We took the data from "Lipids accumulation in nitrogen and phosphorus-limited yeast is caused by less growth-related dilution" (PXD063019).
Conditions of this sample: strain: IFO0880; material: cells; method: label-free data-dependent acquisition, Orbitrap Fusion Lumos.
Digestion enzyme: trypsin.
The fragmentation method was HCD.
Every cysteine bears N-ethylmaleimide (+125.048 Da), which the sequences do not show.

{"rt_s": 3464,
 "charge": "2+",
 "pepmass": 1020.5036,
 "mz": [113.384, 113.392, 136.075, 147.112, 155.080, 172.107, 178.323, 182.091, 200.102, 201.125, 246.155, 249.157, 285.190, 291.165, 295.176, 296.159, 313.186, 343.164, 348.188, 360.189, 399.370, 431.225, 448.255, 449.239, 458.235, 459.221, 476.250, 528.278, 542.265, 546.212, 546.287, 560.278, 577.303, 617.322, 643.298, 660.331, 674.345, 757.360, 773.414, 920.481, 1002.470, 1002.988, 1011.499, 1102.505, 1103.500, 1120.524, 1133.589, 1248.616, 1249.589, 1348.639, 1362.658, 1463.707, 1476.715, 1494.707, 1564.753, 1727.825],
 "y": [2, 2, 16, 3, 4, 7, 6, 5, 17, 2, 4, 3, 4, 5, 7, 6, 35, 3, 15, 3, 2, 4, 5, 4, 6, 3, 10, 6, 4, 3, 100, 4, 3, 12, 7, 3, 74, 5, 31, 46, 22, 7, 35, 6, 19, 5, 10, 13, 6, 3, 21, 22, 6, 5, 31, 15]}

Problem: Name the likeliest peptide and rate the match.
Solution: QALYTTNDNVFVGAPTGSGK (confidence 0.99)

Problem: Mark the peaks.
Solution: 147.112 y1 +K; 291.165 y3 +SG; 348.188 y4 +G; 449.239 y5 +T; 546.287 y6 +P; 617.322 y7 +A; 674.345 y8 +G; 773.414 y9 +V; 920.481 y10 +F; 1133.589 y12 +NV; 1248.616 y13 +D; 1362.658 y14 +N; 1463.707 y15 +T; 1564.753 y16 +T; 1727.825 y17 +Y; 200.102 b2 +QA; 313.186 b3 +L; 476.250 b4 +Y; 1120.524 b10; 1494.707 b14; 431.225 y5-H2O; 528.278 y6-H2O; 182.091 b2-H2O; 295.176 b3-H2O; 296.159 b3-NH3; 458.235 b4-H2O; 459.221 b4-NH3; 660.331 b6-H2O; 1102.505 b10-H2O; 1103.500 b10-NH3; 1249.589 b11-H2O; 1348.639 b12-H2O; 1476.715 b14-H2O; 172.107 a2; 285.190 a3; 448.255 a4; 1011.499 parent-H2O²⁺; 136.075 immonium Y

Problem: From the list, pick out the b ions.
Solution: b2, b3, b4, b10 and b14.